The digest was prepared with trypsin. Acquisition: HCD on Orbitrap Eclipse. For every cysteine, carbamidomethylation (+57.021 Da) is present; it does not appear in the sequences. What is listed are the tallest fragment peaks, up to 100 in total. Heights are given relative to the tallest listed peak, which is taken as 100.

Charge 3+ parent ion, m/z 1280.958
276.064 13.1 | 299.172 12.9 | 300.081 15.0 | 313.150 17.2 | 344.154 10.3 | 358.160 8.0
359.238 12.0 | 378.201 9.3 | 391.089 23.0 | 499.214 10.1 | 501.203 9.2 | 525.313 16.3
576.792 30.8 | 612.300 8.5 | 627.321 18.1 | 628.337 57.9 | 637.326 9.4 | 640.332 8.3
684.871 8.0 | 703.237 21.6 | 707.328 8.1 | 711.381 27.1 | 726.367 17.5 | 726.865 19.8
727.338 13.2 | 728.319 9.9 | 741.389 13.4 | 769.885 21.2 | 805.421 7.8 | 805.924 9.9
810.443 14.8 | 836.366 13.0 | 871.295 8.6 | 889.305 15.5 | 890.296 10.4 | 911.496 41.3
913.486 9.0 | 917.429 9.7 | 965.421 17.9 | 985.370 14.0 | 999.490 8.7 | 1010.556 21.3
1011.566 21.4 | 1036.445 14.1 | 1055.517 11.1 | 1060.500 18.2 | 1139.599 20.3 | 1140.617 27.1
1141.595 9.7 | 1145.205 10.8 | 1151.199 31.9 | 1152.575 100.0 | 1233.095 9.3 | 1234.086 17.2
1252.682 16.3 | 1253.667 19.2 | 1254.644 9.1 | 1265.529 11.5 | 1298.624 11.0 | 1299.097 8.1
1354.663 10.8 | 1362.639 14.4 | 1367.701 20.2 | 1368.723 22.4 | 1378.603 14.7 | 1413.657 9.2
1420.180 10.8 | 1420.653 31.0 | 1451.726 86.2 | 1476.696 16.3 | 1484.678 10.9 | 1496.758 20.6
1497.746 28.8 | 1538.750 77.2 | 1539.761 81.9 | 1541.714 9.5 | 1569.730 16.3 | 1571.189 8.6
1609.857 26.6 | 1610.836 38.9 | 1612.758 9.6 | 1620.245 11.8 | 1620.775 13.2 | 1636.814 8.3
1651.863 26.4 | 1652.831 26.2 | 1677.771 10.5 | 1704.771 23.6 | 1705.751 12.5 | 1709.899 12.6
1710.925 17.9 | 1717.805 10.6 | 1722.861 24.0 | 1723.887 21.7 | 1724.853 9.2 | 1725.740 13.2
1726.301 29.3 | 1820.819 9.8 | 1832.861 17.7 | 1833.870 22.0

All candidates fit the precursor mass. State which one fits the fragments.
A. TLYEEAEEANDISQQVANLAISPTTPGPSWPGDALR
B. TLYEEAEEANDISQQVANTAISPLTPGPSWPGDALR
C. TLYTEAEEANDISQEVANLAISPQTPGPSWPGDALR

TLYEEAEEANDISQQVANLAISPTTPGPSWPGDALR, candidate A.

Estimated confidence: 99%
Fragment assignments:
359.238  y3
628.337  y6
1055.517  y10
1152.575  y11
576.792  y11++
627.321  y12++
1354.663  y13
1451.726  y14
726.367  y14++
1538.750  y15
769.885  y15++
1651.863  y16
1722.861  y17
378.201  b3
707.328  b6
836.366  b7
965.421  b8
1036.445  b9
1265.529  b11
1378.603  b12
1820.819  b16
299.172  int(QVA)
344.154  int(SQQ)
726.865  y14++ isotope
1539.761  y15 isotope
Probable co-eluting peptide: DCDPNTGEIDEEGYEDEYVLEDLEVTVADHIQK (3+, m/z 1280.54): b2 276.064, b3 391.089, y4 525.313, b6 703.237, y6 711.381, y7 810.443, y8 911.496, y9 1010.556, y10 1139.599, y11 1252.682, y13 1496.758